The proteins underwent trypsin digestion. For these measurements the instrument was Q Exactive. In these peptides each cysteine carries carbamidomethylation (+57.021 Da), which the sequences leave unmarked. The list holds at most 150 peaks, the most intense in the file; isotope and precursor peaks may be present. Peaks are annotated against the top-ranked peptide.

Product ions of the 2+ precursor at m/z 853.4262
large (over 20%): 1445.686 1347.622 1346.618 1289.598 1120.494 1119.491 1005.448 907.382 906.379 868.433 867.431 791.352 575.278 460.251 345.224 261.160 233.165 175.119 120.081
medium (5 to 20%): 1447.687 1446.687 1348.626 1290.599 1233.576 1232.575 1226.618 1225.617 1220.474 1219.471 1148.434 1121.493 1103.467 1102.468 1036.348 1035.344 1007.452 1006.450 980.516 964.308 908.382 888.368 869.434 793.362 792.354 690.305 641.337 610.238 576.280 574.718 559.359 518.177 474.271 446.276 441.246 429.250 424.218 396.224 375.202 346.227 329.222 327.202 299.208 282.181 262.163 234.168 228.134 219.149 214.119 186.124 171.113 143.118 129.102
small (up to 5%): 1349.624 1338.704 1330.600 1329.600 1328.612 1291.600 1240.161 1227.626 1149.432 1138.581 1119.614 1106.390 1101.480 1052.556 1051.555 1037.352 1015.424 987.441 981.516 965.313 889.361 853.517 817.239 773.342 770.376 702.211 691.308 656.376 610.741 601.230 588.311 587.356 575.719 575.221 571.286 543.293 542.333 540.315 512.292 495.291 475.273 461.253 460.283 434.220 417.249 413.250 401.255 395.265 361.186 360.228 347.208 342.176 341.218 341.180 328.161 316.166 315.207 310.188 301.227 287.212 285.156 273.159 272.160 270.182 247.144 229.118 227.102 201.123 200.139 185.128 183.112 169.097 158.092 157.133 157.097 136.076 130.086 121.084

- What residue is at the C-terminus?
  Arginine, i.e. R.

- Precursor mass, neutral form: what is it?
  Result 1704.838 Da; calc: (m/z − 1.00728) × 2.

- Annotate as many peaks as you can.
  175.119 is y1, 345.224 is y3, 460.251 is y4, 575.278 is y5, 690.305 is y6, 791.352 is y7, 906.379 is y8, 1005.448 is y9, 1119.491 is y10, 1232.575 is y11, 1289.598 is y12, 1346.618 is y13, 1445.686 is y14, 261.160 is b2, 360.228 is b3, 417.249 is b4, 474.271 is b5, 587.356 is b6, 158.092 is y1-NH3, 773.342 is y7-H2O, 888.368 is y8-H2O, 987.441 is y9-H2O, 1101.480 is y10-H2O, 1102.468 is y10-NH3, 1328.612 is y13-H2O, 1329.600 is y13-NH3, 233.165 is a2, 446.276 is a5, 559.359 is a6, 129.102 is int. VG-CO, 143.118 is int. GL-CO, 157.097 is int. VG, 171.113 is int. GL, 186.124 is int. NV-CO, 200.139 is int. LN-CO, 214.119 is int. NV, 219.149 is int. FV-CO, 228.134 is int. LN, 247.144 is int. FV, 285.156 is int. GLN, 327.202 is int. LNV, 342.176 is int. GGLN, 361.186 is int. FVGG, 120.081 is F immonium, 121.084 is F immonium isotope, 234.168 is a2 isotope, 262.163 is b2 isotope, 346.227 is y3 isotope, 461.253 is y4 isotope, 475.273 is b5 isotope, 576.280 is y5 isotope, 691.308 is y6 isotope, 792.354 is y7 isotope, 793.362 is y7 2nd isotope, 907.382 is y8 isotope, 908.382 is y8 2nd isotope, 1006.450 is y9 isotope, 1007.452 is y9 2nd isotope, 1103.467 is y10-NH3 isotope, 1120.494 is y10 isotope, 1121.493 is y10 2nd isotope, 1233.576 is y11 isotope, 1290.599 is y12 isotope, 1291.600 is y12 2nd isotope, 1330.600 is y13-NH3 isotope, 1347.622 is y13 isotope, 1348.626 is y13 2nd isotope, 1349.624 is y13 3rd isotope, 1446.687 is y14 isotope, 1447.687 is y14 2nd isotope

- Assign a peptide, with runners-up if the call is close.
  LFVGGLNVDTDDDGLR [near certain, 99%]